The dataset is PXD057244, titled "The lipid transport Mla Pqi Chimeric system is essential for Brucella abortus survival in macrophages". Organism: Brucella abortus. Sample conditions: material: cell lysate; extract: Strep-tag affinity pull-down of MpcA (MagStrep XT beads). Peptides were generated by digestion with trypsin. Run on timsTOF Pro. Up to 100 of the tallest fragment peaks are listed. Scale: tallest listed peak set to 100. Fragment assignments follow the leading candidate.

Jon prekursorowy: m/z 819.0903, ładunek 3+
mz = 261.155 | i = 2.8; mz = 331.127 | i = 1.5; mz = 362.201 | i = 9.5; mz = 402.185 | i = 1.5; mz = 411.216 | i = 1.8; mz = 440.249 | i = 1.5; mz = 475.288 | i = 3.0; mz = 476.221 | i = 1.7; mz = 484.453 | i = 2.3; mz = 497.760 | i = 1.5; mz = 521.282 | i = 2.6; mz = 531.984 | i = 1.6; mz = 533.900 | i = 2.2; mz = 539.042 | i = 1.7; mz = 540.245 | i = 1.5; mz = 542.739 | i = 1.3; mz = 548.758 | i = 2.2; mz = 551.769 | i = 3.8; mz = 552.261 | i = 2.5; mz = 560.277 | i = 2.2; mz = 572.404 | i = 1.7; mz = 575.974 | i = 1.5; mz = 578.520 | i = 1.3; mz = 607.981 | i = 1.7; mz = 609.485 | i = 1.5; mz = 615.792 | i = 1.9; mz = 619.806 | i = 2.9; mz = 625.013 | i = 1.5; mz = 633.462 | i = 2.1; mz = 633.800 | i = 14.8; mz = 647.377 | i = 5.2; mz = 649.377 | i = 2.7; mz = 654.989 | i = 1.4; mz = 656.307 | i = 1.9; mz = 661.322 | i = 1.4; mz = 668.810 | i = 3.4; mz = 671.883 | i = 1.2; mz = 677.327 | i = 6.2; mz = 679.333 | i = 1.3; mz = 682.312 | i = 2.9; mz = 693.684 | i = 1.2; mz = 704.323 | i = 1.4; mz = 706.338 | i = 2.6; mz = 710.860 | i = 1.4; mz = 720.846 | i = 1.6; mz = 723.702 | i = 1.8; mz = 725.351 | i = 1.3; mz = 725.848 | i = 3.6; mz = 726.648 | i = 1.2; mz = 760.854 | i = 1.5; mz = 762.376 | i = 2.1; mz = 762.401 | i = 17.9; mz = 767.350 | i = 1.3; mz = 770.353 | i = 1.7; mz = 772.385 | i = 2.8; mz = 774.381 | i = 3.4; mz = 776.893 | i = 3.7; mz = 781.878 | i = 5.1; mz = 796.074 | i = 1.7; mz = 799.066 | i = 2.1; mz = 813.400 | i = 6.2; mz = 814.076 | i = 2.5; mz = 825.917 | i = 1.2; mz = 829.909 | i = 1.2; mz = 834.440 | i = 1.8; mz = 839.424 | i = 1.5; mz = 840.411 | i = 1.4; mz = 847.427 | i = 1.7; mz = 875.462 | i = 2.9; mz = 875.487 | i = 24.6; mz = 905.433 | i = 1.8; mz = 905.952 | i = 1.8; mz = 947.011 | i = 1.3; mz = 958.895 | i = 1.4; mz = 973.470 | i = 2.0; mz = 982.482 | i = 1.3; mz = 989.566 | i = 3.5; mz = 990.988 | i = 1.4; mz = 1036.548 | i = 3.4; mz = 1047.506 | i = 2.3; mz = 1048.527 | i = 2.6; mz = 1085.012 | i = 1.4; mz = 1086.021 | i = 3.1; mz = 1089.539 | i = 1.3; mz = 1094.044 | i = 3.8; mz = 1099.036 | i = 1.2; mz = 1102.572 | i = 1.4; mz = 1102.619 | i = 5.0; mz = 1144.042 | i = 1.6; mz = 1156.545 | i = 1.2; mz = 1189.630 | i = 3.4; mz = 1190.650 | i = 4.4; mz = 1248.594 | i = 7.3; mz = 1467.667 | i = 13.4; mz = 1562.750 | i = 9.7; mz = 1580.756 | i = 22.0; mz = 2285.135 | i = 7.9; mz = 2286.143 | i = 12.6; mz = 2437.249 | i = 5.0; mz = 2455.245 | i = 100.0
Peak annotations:
2455.245 parent
875.487 y8
1580.756 b16
762.401 y7
633.800 b13++
1467.667 b15
2286.143 y22 M+1
1562.750 b16-H2O
362.201 y3
2285.135 y22
1248.594 b13-H2O
813.400 parent-NH3+++
677.327 b14++
647.377 y6
781.878 b16-H2O++
1102.619 y10
668.810 b14-NH3++
1189.630 y11
475.288 y4
261.155 y2
649.377 b7
521.282 b6
1047.506 b21++
560.277 b12-H2O++
411.216 b9++
905.433 b10-NH3
847.427 b17++
331.127 int. DTN
990.988 b20++
1085.012 y21-NH3++
725.351 b15-H2O++
982.482 b20-NH3++
1089.539 b22-NH3++
Candidate peptides:
#1 AVVGGHKGDTNTESNLIDTAITNK (near certain)
Molecular formula: C102H171N31O39
Theoretical neutral mass: 2454.2350 Da
Mass error: +5.7 ppm
Share of listed intensity explained: 69%
Backbone bonds with an ion: 13 of 23
Organism: Brucella abortus
Observed mass: 2454.249 Da
Residues the ladder does not order: A1-V2, V3-H6, G8-D9, T10-E13, T19-A20, N23-K24